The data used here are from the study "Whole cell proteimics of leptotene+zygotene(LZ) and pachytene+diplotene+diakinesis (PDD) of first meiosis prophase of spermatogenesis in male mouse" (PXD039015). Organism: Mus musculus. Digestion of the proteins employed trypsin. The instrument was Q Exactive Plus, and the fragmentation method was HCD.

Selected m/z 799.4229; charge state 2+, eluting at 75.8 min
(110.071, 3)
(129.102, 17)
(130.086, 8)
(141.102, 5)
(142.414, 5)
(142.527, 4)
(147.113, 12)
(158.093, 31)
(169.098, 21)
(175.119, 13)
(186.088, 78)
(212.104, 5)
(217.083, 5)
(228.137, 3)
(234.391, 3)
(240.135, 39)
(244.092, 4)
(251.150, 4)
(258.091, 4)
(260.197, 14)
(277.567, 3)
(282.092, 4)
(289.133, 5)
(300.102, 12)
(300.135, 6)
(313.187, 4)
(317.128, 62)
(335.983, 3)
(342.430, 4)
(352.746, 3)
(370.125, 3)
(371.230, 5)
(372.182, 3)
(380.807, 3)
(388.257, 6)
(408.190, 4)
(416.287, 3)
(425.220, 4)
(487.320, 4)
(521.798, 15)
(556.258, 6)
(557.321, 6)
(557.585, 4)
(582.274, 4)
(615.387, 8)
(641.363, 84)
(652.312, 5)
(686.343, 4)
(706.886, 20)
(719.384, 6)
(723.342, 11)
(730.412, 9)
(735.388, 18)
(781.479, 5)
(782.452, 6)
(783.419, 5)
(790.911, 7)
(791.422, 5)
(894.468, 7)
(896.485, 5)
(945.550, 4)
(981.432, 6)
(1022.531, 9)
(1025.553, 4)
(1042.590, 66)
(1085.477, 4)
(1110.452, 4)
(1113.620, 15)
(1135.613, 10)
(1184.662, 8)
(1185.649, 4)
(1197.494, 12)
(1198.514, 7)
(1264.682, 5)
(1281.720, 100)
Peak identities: 147.113: y1 +K, 260.197: y2 +L, 388.257: y3 +Q, 487.320: y4 +V, 615.387: y5 +Q, 730.412: y6 +D, 945.550: y8 +SK, 1042.590: y9 +P, 521.798: y9 2+, 1113.620: y10 +A, 557.321: y10 2+, 1184.662: y11 +A, 1281.720: y12 +P, 641.363: y12 2+, 706.886: y13 2+ +M, 186.088: b2 +NA, 317.128: b3 +M, 556.258: b6 +PAA, 129.102: y1-H2O, 130.086: y1-NH3, 371.230: y3-NH3, 1025.553: y9-NH3, 1264.682: y12-NH3, 300.102: b3-NH3, 158.093: a2, 289.133: a3, 790.911: p-NH3 2+, 141.102: internal PA-CO, 169.098: internal PA, 228.137: internal QV, 240.135: internal PAA, 244.092: internal DQ, 313.187: internal PSK
Top candidate: NAMPAAPSKDQVQLK
Conf.: 99%
PTMs: none
Monoisotopic mass: 1596.8294 Da
Error: +1.2 ppm
Cleavages seen: 12 of 14
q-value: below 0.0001
Source protein: Protein strawberry notch homolog 1 (Sbno1, Q689Z5)
Residues: 139-153
Neutral mass: 1596.831 Da